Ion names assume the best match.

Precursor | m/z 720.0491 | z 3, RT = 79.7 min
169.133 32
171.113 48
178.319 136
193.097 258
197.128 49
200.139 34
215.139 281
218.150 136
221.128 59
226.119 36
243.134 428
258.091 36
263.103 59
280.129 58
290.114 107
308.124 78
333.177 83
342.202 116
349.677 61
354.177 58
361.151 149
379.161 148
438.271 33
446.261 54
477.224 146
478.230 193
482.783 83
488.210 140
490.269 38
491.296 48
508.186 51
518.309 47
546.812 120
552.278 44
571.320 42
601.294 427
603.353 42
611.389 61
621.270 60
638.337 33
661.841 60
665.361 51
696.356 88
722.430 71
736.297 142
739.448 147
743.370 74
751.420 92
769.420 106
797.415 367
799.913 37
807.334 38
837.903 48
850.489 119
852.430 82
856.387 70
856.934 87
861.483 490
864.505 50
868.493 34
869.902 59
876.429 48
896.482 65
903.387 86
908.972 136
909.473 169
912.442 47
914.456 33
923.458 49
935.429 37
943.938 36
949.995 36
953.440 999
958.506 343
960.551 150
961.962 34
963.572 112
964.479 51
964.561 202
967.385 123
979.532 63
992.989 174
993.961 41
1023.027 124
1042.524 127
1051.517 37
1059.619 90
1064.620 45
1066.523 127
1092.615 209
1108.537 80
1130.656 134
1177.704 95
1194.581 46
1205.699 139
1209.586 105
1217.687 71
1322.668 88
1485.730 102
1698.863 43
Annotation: 218.150 [y2], 333.177 [y3], 446.261 [y4], 696.356 [y6], 856.387 [y7], 953.440 [y8], 477.224 [y8(2+)], 1066.523 [y9], 1194.581 [y10], 852.430 [y14(2+)], 908.972 [y15(2+)], 958.506 [y16(2+)], 1023.027 [y17(2+)], 243.134 [b2], 342.202 [b3], 611.389 [b5], 739.448 [b6], 964.561 [b8], 482.783 [b8(2+)], 1092.615 [b9], 546.812 [b9(2+)], 1205.699 [b10], 603.353 [b10(2+)], 200.139 [y2-H2O], 935.429 [y8-H2O], 949.995 [y16-NH3(2+)], 215.139 [a2], 1064.620 [a9], 1177.704 [a10], 226.119 [internal-QP], 258.091 [internal-PC[+57.0215]], 354.177 [internal-QPQ], 508.186 [internal-PC[+57.0215]SY], 621.270 [internal-PC[+57.0215]SYI], 736.297 [internal-PC[+57.0215]SYID], 909.473 [y15(2+) iso1]
Putative IDs:
  IEVIRQPQQLPC[+57.0215]SYIDAK [99%]
Modified residues: carbamidomethylation on C12
Elemental formula: C95H156N26O29S
Precursor error: +0.1 ppm
Matched intensity: 46%
Measured neutral mass: 2157.125 Da
Probable second peptide in the scan: RTDDLPVVGSQNLYLTGHDEVHSLSK, 4+, precursor 720.87. Ions: 488.210 [b4], 571.320 [y5], 601.294 [b5], 797.415 [b7], 896.482 [b8], 914.456 [y8], 1051.517 [y9], 1108.537 [y10], 1209.586 [y11], 1322.668 [y12], 1485.730 [y13]

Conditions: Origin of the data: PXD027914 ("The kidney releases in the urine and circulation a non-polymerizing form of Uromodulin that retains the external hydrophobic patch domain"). Conditions of this sample: organism: Homo sapiens; method: Orbitrap Fusion Lumos, trypsin digest, EThcD. The peptides come from proteins digested with trypsin. The data were collected using HCD fragmentation.